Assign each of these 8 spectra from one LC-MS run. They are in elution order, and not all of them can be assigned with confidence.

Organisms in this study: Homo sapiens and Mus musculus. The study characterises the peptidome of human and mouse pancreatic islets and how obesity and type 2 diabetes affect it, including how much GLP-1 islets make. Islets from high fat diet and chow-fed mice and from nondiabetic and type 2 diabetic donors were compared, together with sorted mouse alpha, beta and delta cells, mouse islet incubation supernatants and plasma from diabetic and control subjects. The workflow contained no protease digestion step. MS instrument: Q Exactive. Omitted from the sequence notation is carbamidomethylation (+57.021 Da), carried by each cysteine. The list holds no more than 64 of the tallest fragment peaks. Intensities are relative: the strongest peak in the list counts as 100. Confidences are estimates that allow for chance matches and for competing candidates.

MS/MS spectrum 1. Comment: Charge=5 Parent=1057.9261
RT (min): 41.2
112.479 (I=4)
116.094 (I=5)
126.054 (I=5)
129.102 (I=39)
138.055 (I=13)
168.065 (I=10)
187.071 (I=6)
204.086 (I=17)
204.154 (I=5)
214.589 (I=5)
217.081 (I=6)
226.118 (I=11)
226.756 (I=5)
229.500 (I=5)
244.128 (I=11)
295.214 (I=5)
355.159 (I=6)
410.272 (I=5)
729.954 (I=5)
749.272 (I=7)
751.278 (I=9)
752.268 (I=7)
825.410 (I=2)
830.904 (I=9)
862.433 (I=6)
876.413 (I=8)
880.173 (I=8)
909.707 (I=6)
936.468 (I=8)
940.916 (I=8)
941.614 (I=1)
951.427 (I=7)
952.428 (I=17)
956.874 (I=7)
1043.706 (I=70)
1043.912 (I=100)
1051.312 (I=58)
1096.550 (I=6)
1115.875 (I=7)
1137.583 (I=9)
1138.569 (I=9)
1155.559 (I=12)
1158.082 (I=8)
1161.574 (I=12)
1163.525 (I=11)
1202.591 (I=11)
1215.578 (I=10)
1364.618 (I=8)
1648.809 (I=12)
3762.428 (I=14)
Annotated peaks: nothing assigned
Candidate sequences: none found

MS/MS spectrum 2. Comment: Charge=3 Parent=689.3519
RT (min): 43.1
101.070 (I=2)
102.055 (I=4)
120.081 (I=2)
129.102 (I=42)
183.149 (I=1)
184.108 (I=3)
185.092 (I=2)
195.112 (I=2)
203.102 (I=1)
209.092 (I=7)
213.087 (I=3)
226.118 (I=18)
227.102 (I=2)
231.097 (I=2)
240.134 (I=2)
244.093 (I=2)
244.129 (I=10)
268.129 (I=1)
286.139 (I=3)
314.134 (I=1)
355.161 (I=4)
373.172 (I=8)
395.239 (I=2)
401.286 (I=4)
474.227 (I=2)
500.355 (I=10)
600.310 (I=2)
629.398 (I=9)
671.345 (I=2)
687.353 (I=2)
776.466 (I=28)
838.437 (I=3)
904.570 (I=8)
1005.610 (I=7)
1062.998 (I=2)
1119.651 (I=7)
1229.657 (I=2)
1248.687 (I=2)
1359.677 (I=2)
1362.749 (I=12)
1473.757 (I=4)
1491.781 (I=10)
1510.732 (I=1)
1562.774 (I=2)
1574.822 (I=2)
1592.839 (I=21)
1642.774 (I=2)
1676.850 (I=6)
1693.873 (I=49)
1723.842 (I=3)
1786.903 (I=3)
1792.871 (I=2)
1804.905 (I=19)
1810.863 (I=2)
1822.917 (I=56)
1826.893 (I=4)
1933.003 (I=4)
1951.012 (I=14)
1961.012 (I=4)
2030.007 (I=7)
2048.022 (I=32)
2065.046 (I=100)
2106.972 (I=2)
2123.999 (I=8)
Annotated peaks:
m/z 401.286: y3 +RLL
m/z 500.355: y4 +V
m/z 629.398: y5 +E
m/z 776.466: y6 +F
m/z 904.570: y7 +K
m/z 1005.610: y8 +T
m/z 1119.651: y9 +N
m/z 1248.687: y10 +E
m/z 1362.749: y11 +N
m/z 1491.781: y12 +E
m/z 1592.839: y13 +T
m/z 1693.873: y14 +T
m/z 1822.917: y15 +E
m/z 1951.012: y16 +K
m/z 244.129: b2 +DK
m/z 373.172: b3 +E
m/z 1473.757: y12-H2O
m/z 1574.822: y13-H2O
m/z 1676.850: y14-NH3
m/z 838.437: y14-H2O^2
m/z 1804.905: y15-H2O
m/z 1933.003: y16-H2O
m/z 226.118: b2-H2O
m/z 227.102: b2-NH3
m/z 355.161: b3-H2O
m/z 185.092: int(TT-H2O)
m/z 203.102: int(TT)
m/z 213.087: int(ET-H2O)
m/z 231.097: int(ET)
m/z 244.093: int(EN)
m/z 102.055: imm. E
m/z 120.081: imm. F
Candidate sequences:
- DKETTENENTKFEVRLL	high
Bond coverage: 14 of 16

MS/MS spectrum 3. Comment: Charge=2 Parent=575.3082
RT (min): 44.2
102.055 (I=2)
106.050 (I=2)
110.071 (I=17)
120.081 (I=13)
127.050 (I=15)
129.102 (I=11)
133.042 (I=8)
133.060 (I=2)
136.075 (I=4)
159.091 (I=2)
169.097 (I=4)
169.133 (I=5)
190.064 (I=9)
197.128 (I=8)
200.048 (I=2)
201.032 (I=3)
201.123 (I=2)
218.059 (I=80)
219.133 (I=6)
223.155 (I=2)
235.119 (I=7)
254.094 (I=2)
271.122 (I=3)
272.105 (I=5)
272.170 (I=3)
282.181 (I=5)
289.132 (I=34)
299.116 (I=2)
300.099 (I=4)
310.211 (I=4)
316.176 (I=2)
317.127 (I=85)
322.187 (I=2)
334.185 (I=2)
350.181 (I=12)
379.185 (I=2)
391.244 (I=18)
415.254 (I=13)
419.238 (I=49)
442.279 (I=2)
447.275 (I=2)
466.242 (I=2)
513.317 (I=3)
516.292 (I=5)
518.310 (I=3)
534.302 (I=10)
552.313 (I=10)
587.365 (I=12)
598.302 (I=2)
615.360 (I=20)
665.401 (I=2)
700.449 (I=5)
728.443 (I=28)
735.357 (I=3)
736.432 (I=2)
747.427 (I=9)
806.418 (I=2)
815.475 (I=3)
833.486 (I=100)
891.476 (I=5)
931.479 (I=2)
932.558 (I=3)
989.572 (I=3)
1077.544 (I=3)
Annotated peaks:
m/z 106.050: y1 +S
m/z 219.133: y2 +L
m/z 415.254: y4 +PV
m/z 552.313: y5 +H
m/z 665.401: y6 +I
m/z 736.432: y7 +A
m/z 833.486: y8 +P
m/z 932.558: y9 +V
m/z 989.572: y10 +G
m/z 218.059: b2 +CG
m/z 317.127: b3 +V
m/z 598.302: b6 +PAI
m/z 735.357: b7 +H
m/z 931.479: b9 +PV
m/z 466.242: b9^2
m/z 201.123: y2-H2O
m/z 534.302: y5-H2O
m/z 815.475: y8-H2O
m/z 200.048: b2-H2O
m/z 299.116: b3-H2O
m/z 133.042: a1
m/z 190.064: a2
m/z 289.132: a3
m/z 169.097: int(PA)
m/z 169.133: int(VP-CO)
m/z 197.128: int(VP)
m/z 235.119: int(HP)
m/z 282.181: int(PAI)
m/z 310.211: int(PVL)
m/z 322.187: int(AIH)
m/z 334.185: int(HPV)
m/z 419.238: int(PAIH)
m/z 516.292: int(PAIHP)
m/z 615.360: int(PAIHPV)
m/z 110.071: imm. H
Candidate sequences:
- CGVPAIHPVLS	high
Bond coverage: 9 of 10

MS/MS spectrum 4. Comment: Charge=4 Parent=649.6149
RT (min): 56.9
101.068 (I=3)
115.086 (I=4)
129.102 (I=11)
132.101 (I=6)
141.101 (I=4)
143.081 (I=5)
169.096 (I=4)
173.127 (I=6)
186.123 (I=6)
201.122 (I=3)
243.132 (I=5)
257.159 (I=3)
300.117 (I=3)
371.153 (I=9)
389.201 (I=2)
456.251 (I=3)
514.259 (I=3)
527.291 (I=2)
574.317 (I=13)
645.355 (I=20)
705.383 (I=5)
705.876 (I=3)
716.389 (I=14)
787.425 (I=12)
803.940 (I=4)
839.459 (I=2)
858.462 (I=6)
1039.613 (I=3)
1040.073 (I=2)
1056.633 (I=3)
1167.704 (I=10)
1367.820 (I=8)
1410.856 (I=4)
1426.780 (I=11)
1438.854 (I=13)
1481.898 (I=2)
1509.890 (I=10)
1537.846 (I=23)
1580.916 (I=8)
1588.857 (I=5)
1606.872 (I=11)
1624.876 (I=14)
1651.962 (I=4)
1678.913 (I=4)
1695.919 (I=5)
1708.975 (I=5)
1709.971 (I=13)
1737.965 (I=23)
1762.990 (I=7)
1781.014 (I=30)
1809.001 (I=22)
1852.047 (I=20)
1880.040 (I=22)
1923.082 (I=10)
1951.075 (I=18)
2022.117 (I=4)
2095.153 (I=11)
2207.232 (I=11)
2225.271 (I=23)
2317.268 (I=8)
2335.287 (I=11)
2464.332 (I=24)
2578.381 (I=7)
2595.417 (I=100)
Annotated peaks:
m/z 132.101: y1 +L
m/z 389.201: y3 +QE
m/z 574.317: y5 +GK
m/z 645.355: y6 +A
m/z 716.389: y7 +A
m/z 787.425: y8 +A
m/z 858.462: y9 +A
m/z 2225.271: y20
m/z 169.096: b2 +AP
m/z 371.153: b4 +SD
m/z 705.383: b12^2
m/z 1537.846: b13 +K
m/z 1624.876: b14 +S
m/z 1737.965: b15 +L
m/z 1809.001: b16 +A
m/z 1880.040: b17 +A
m/z 1951.075: b18 +A
m/z 2022.117: b19 +A
m/z 1040.073: b20^2 +G
m/z 2207.232: b21 +K
m/z 2335.287: b22 +Q
m/z 2464.332: b23 +E
m/z 243.132: y2-H2O
m/z 1606.872: b14-H2O
m/z 803.940: b14-H2O^2
m/z 2317.268: b22-H2O
m/z 141.101: a2
m/z 1709.971: a15
m/z 1781.014: a16
m/z 1852.047: a17
m/z 1923.082: a18
m/z 2595.417: p
m/z 115.086: int(AA-CO)
m/z 143.081: int(AA)
m/z 173.127: int(SL-CO)
m/z 186.123: int(GK)
m/z 201.122: int(SL)
m/z 257.159: int(QK)
m/z 300.117: int(PSD)
Candidate sequences:
- APSDPRLRQFLQKSLAAAAGKQEL	high
Bond coverage: 14 of 23

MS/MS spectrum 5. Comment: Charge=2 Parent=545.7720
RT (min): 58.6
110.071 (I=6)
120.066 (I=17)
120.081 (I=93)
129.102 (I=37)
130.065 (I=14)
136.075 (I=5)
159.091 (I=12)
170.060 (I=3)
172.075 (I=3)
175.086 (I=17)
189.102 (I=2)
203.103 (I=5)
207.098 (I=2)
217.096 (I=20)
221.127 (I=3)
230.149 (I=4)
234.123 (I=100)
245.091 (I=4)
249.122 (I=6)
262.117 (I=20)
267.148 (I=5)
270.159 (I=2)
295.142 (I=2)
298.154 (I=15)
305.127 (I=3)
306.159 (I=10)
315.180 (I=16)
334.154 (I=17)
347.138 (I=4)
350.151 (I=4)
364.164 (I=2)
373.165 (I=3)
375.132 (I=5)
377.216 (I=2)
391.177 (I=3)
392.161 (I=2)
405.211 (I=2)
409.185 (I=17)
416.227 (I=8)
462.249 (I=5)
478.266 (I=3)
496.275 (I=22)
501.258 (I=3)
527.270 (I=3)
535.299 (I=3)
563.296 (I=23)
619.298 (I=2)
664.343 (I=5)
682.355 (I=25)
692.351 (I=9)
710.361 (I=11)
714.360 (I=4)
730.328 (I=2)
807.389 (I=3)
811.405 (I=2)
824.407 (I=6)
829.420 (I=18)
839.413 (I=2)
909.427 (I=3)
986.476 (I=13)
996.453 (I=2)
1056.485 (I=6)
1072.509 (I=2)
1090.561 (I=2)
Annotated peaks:
m/z 120.066: y1 +T
m/z 496.275: y4 +KTF
m/z 682.355: y5 +W
m/z 829.420: y6 +F
m/z 262.117: b2 +NF
m/z 409.185: b3 +F
m/z 824.407: b6 +WKT
m/z 249.122: y2-H2O
m/z 478.266: y4-H2O
m/z 664.343: y5-H2O
m/z 811.405: y6-H2O
m/z 245.091: b2-NH3
m/z 391.177: b3-H2O
m/z 392.161: b3-NH3
m/z 234.123: a2
m/z 230.149: int(KT)
m/z 267.148: int(FF-CO)
m/z 295.142: int(FF)
m/z 306.159: int(FW-CO)
m/z 315.180: int(WK)
m/z 334.154: int(FW)
m/z 377.216: int(KTF)
m/z 416.227: int(WKT)
m/z 462.249: int(FWK)
m/z 563.296: int(FWKT)
m/z 120.081: imm. F
m/z 159.091: imm. W
Candidate sequences:
- NFFWKTFT	fairly high
Bond coverage: 5 of 7

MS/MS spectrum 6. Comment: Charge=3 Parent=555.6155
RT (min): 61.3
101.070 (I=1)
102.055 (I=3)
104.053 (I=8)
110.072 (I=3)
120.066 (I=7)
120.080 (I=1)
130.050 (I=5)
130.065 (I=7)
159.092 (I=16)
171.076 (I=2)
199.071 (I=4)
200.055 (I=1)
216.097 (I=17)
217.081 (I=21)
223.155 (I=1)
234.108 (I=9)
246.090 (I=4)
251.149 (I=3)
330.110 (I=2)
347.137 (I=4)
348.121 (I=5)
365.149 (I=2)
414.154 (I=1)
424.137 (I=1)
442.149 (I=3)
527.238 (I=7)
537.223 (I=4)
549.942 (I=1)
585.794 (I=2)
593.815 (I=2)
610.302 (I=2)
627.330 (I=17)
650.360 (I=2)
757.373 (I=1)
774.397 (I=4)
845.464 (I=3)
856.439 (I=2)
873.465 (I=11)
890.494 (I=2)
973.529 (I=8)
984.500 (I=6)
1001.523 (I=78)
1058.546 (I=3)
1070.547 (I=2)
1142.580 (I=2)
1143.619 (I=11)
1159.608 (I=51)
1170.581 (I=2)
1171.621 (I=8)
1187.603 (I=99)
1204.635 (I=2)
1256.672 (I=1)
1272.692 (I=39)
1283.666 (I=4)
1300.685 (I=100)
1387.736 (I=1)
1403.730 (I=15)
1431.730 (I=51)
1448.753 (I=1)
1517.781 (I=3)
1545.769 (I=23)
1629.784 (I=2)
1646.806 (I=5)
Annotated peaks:
m/z 120.066: y1 +T
m/z 234.108: y2 +N
m/z 365.149: y3 +M
m/z 627.330: b5
m/z 774.397: b6 +F
m/z 873.465: b7 +V
m/z 1001.523: b8 +Q
m/z 1187.603: b9 +W
m/z 1300.685: b10 +L
m/z 1431.730: b11 +M
m/z 1545.769: b12 +N
m/z 102.055: y1-H2O
m/z 216.097: y2-H2O
m/z 217.081: y2-NH3
m/z 347.137: y3-H2O
m/z 348.121: y3-NH3
m/z 610.302: b5-NH3
m/z 757.373: b6-NH3
m/z 856.439: b7-NH3
m/z 984.500: b8-NH3
m/z 1170.581: b9-NH3
m/z 585.794: b9-NH3^2
m/z 1283.666: b10-NH3
m/z 973.529: a8
m/z 1159.608: a9
m/z 1272.692: a10
m/z 1403.730: a11
m/z 1517.781: a12
m/z 549.942: p-NH3^3
m/z 246.090: int(MN)
m/z 101.070: imm. Q
m/z 104.053: imm. M
m/z 120.080: imm. F
m/z 159.092: imm. W
Candidate sequences:
- RRAQDFVQWLMNT	high
Bond coverage: 8 of 12

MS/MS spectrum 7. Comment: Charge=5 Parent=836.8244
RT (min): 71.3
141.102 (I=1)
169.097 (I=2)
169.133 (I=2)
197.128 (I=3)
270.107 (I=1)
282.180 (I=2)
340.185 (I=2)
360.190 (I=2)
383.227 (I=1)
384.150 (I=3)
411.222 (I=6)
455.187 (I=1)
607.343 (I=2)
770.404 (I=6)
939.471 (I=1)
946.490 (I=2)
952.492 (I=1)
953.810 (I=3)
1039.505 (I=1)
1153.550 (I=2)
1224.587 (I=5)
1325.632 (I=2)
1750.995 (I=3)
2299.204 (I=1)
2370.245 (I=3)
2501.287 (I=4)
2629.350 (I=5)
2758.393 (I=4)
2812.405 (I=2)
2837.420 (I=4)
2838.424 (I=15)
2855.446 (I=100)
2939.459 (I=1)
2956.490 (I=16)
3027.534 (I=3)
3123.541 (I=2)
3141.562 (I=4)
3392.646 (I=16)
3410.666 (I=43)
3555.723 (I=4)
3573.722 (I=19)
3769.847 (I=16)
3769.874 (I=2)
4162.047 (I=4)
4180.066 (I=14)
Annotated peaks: nothing assigned
Candidate sequences: none found

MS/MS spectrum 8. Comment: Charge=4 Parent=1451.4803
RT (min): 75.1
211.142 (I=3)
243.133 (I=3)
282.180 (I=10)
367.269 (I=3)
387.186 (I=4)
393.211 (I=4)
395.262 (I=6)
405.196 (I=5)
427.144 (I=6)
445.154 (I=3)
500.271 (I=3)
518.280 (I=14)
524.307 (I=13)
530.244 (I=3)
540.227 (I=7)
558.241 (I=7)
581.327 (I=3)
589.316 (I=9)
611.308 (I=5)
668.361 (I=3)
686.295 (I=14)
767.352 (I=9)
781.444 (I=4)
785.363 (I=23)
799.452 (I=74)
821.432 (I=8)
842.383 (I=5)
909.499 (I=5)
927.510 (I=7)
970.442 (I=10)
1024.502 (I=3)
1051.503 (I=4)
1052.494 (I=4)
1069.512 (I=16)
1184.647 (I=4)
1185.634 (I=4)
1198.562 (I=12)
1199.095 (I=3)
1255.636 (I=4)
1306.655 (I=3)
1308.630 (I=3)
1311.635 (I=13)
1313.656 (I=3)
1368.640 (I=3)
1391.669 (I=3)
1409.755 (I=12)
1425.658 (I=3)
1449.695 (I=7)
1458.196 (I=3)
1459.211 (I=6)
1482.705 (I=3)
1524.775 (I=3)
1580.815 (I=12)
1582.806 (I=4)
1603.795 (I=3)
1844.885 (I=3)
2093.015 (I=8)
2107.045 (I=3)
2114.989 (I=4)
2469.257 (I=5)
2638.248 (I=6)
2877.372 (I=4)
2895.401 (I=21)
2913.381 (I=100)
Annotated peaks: nothing assigned
Candidate sequences: unidentified